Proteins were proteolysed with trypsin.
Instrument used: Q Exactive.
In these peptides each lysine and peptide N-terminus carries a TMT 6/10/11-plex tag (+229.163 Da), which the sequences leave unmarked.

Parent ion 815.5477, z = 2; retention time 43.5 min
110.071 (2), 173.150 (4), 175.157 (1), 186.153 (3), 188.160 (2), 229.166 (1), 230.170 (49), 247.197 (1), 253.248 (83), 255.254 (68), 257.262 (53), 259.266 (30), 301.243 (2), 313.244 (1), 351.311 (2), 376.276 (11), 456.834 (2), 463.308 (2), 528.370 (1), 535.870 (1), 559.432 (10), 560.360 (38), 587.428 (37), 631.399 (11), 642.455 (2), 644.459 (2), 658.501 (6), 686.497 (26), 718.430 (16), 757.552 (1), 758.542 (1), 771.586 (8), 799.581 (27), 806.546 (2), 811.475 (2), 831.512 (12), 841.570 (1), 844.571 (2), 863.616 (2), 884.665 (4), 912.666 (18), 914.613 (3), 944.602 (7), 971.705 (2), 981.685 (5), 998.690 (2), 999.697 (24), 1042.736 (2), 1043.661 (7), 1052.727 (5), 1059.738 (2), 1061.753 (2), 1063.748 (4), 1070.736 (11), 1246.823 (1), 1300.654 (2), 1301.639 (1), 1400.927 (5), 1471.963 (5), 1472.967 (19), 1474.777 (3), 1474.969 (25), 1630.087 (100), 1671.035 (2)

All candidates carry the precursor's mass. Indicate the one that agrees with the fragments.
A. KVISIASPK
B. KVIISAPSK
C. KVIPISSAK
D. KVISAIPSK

Candidate B: KVIISAPSK. Count the b and y ions that match: 12 for A, 16 for B, 7 for C and 11 for D.

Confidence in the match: firm
Assigned peaks: 230.170 [cleaved tag]; 376.276 [y1]; 456.834 [b4++]; 463.308 [y2]; 535.870 [b6++]; 559.432 [a1]; 560.360 [y3]; 587.428 [b1]; 631.399 [y4]; 658.501 [a2]; 686.497 [b2]; 718.430 [y5]; 771.586 [a3]; 799.581 [b3]; 806.546 [parent-H2O++]; 831.512 [y6]; 884.665 [a4]; 912.666 [b4]; 944.602 [y7]; 971.705 [a5]; 981.685 [b5-H2O]; 999.697 [b5]; 1042.736 [a6]; 1043.661 [y8]; 1052.727 [b6-H2O]; 1070.736 [b6]; 1630.087 [parent]